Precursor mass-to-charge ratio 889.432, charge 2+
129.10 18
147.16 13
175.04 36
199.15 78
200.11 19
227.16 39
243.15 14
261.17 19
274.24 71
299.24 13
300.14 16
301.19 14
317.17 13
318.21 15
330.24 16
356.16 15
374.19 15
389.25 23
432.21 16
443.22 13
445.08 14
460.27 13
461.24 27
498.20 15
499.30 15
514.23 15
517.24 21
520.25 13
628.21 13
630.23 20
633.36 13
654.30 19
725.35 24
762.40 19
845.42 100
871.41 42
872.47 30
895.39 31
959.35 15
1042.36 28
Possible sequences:
1. LIESTQFSM(+15.99)AHQDVR (high)
Explained intensity: 37%; Backbone bonds with an ion: 9 of 14; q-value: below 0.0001; Residues the ladder does not order: T5-F7, S8-M9, A10-H11
Assignments:
m/z 175.04: y1
m/z 199.15: a2
m/z 227.16: b2
m/z 274.24: y2
m/z 356.16: b3
m/z 389.25: y3
m/z 443.22: b4
m/z 517.24: y4
m/z 654.30: y5 or b6-H2O
m/z 725.35: y6
m/z 959.35: y8

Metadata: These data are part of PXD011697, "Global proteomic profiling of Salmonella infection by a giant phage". The analysed material came from Salmonella phage SPN3US. The sample: material: cells; medium: M9CA medium with glucose. Proteolytic enzyme: trypsin. Instrument for these spectra: Orbitrap Fusion Lumos. Expect fragment mass errors of up to 0.5 m/z.